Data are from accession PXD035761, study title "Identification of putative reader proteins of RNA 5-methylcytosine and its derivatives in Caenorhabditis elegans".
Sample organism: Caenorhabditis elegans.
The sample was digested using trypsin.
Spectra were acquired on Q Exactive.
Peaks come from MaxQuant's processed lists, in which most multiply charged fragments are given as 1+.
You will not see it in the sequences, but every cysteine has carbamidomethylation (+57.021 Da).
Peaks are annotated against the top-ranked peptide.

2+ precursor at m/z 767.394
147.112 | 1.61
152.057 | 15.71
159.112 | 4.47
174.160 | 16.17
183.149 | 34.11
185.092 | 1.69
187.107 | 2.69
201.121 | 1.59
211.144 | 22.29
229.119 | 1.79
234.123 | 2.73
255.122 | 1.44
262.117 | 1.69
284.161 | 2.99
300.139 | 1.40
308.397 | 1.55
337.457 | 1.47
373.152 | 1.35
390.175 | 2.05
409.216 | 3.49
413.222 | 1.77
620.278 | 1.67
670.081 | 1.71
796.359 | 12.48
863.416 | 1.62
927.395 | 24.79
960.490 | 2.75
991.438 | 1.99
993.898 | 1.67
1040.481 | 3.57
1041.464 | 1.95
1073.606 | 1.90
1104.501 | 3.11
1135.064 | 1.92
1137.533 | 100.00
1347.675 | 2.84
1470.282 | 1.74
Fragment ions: 409.216 (y3+ +FSR), 796.359 (y7+), 927.395 (y8+ +M), 1040.481 (y9+ +I), 1137.533 (y10+ +P), 1347.675 (y12+ +PL), 187.107 (b2+ +SV), 284.161 (b3+ +P), 390.175 (y7-NH3++), 159.112 (a2+), 183.149 (int. PL-CO), 211.144 (int. PL), 413.222 (int. PIMA)
Rank 1: SVPLPIMANSDFSR [near certain, 99%]
Modifications: none
Monoisotopic mass: 1532.7657 Da
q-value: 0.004
Species: Caenorhabditis elegans
Precursor neutral mass: 1532.773 Da
Termini: one end was not made by the enzyme
Order not shown by the fragments: S1-V2, A8-D11, F12-R14